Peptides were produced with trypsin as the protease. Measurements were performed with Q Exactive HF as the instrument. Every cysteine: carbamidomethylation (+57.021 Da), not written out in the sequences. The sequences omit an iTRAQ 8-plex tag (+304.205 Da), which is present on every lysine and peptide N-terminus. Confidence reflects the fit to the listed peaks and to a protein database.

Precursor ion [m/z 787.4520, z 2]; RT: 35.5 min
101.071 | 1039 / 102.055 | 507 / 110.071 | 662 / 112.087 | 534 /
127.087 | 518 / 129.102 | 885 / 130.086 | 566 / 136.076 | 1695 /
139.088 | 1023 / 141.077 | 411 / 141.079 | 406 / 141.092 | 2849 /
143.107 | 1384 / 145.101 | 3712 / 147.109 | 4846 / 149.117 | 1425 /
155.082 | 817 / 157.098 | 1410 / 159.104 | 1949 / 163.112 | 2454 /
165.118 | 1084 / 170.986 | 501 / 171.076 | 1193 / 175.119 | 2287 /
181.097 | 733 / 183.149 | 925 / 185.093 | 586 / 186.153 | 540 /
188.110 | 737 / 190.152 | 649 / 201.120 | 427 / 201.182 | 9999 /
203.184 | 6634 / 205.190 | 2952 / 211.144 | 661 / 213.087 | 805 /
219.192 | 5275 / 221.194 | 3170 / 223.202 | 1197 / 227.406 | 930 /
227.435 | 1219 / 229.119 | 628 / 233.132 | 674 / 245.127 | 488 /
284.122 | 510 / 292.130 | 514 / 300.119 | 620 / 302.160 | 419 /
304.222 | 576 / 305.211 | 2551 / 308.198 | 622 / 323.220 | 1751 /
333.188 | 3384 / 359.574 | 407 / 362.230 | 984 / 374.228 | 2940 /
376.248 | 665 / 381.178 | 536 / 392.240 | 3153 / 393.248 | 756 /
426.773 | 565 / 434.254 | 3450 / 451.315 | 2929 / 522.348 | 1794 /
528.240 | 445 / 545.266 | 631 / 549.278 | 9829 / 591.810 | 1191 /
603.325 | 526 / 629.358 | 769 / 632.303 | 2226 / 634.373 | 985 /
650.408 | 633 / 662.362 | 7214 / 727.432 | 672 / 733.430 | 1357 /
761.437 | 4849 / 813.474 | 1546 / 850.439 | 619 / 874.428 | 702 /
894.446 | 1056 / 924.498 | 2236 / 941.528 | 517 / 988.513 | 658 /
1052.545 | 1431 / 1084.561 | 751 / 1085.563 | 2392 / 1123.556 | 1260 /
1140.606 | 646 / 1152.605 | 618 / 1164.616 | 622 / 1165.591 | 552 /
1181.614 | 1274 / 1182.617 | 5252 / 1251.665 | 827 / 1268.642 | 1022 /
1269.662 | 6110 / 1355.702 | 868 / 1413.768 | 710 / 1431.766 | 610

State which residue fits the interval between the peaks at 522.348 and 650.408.
The distance between the peaks is 128.060, which fits the residue mass of glutamine (Q), 128.059.

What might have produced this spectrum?
- EDLVYQAK [0.99]

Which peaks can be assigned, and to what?
451.315: y1; 522.348: y2; 650.408: y3; 813.474: y4; 434.254: b1; 549.278: b2; 662.362: b3; 761.437: b4; 924.498: b5; 1052.545: b6; 634.373: a3; 733.430: a4; 101.071: immonium Q; 102.055: immonium E; 136.076: immonium Y; 305.211: cleaved tag

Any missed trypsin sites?
No site was missed.

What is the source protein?
14-3-3 domain-containing protein (A0A8C2RMG3), residues 5 to 12; it is shared, with other genes numbering 1.